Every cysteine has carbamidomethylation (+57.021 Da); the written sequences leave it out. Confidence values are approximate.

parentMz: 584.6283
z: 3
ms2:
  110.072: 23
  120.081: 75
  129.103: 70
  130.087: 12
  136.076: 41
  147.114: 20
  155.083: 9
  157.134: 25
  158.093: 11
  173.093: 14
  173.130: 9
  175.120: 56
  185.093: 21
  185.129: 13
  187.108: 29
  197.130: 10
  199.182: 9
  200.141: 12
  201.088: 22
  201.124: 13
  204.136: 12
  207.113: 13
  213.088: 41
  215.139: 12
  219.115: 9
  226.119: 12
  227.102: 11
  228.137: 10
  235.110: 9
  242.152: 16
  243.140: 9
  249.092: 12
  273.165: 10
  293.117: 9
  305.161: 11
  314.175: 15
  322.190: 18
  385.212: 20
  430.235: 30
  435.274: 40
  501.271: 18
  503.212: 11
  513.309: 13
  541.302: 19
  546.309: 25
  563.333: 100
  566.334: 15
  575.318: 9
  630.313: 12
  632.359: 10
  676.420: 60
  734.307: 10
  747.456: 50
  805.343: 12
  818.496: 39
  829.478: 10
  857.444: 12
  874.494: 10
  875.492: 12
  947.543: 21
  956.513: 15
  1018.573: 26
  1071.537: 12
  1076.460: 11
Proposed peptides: {"M(+15.99)EDDKVAEAAIQIFR": 0.99}
Modifications: oxidation on M1
Elemental formula: C75H122N20O26S
Mass error: +4.0 ppm
Intensity explained: 56%
Species: Homo sapiens
Neutral mass: 1750.863 Da
Order not fixed by the main ion series: M1-V6
Fragment annotation: F immonium at 120.081, int. AI-CO at 157.134, y1-NH3 at 158.093, int. AE-CO at 173.093, y1 at 175.120, int. AI at 185.129, int. AE at 201.088, b2-CH4SO at 213.088, int. IQ at 242.152, a2 at 249.092, y2-NH3 at 305.161, y2 at 322.190, int. EAAI at 385.212, y3 at 435.274, y9-NH3^2 at 501.271, b9^2 at 503.212, y4-NH3 at 546.309, y4 at 563.333, y5 at 676.420, b6 at 734.307, y6 at 747.456, b7 at 805.343, y7 at 818.496, y8 at 947.543, y9 at 1018.573, b10 at 1076.460

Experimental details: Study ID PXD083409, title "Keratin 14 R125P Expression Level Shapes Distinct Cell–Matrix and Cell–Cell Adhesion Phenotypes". The sample material stems from Homo sapiens. The sample: material: integrin adhesion complexes from keratinocytes; time: 72 h culture; extract: DTBP-crosslinked integrin adhesion complex isolation, in-gel trypsin digestion. The enzyme used for digestion was trypsin. The measurements were made on Q Exactive HF.